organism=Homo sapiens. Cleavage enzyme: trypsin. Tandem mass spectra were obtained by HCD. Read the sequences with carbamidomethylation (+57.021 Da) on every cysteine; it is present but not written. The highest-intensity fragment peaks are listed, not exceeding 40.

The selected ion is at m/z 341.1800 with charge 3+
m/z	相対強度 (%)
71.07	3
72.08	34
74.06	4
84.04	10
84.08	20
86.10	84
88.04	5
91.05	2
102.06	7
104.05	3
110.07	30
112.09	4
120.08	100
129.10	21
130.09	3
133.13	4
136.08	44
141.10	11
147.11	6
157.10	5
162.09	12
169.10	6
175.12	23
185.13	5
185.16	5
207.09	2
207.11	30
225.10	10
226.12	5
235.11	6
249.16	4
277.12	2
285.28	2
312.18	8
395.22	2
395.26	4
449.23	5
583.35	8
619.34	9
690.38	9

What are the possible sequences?
FSPAGLHHR
Confidence in the match: 90%
Also possible: nothing close

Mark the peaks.
immonium L/I at 86.10, immonium H at 110.07, immonium R-NH3 at 112.09, immonium F at 120.08, int. PA-CO at 141.10, int. PA at 169.10, y1 at 175.12, a2 at 207.11, int. PAG at 226.12, b2 at 235.11, y2 at 312.18, y3 at 449.23, y5 at 619.34, y6 at 690.38

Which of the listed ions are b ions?
b2.

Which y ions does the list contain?
y1, y2, y3, y5 and y6.

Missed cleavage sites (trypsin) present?
It has none.

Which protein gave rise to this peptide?
Centrosome-associated protein 350 (CEP350, Q5VT06), residues 1320 to 1328.